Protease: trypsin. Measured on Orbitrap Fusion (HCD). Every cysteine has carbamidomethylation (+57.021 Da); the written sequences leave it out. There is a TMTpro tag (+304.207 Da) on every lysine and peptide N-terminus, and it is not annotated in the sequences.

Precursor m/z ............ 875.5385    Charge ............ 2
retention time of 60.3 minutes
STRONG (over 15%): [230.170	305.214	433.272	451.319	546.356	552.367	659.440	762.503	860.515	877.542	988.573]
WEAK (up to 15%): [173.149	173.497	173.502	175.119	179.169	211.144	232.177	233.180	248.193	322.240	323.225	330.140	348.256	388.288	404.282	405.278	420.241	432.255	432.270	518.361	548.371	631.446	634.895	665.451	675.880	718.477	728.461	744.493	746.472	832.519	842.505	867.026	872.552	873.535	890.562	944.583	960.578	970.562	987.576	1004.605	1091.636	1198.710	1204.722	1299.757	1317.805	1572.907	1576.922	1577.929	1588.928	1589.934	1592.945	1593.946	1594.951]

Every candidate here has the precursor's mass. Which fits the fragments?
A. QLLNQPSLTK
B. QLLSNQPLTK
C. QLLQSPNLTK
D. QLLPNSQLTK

The answer is B.

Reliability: very strong, 99%
Assigned peaks: 762.503 -> y4, 433.272 -> b1, 451.319 -> y1, 546.356 -> b2, 988.573 -> b6, 659.440 -> b3, 552.367 -> y2, 305.214 -> whole tag, 860.515 -> b5, 405.278 -> a1, 1091.636 -> y7, 867.026 -> precursor-NH3++, 960.578 -> a6, 746.472 -> b4, 518.361 -> a2, 631.446 -> a3, 873.535 -> y5-NH3, 1004.605 -> y6, 890.562 -> y5, 744.493 -> y4-H2O, 842.505 -> b5-H2O, 872.552 -> y5-H2O, 1198.710 -> b8, 665.451 -> y3, 1204.722 -> y8, 728.461 -> b4-H2O, 970.562 -> b6-H2O, 718.477 -> a4, 987.576 -> y6-NH3, 1317.805 -> y9, 330.140 -> int SNQ, 832.519 -> a5, 211.144 -> int PL, 1299.757 -> b9